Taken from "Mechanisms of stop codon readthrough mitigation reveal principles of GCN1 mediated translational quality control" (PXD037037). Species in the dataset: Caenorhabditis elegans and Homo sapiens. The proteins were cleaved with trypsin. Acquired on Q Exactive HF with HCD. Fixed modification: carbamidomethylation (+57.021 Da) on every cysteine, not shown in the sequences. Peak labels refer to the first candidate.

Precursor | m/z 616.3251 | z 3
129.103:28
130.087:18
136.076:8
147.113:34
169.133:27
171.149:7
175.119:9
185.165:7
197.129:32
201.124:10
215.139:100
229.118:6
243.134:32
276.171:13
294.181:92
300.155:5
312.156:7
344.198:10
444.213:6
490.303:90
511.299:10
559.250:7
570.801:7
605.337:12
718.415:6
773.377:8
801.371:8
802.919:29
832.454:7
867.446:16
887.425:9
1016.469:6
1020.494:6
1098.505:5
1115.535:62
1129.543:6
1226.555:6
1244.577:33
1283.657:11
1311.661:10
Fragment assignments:
y1-H2O+: 129.103
y1-NH3+: 130.087
y1+: 147.113
y3++: 197.129
internal ID-CO: 201.124
a2+: 215.139
internal ID: 229.118
b2+: 243.134
y2-H2O+: 276.171
y2+: 294.181
b3+: 300.155
internal DPV: 312.156
internal PVF: 344.198
internal TNID: 444.213
y4+: 490.303
y6+: 718.415
a7+: 773.377
b7+: 801.371
y14++: 802.919
y7+: 832.454
y15++: 867.446
b10+: 1129.543
Peptide matches:
#1 LEGSERELTNIDPVFK: 0.99
PTMs: none | Molecular formula: C81H131N21O28 | Explained intensity: 70% | Cleavages seen: 10 of 15 | Source protein: Transthyretin-like family protein (ttr-51, O62289) | Location: 69-84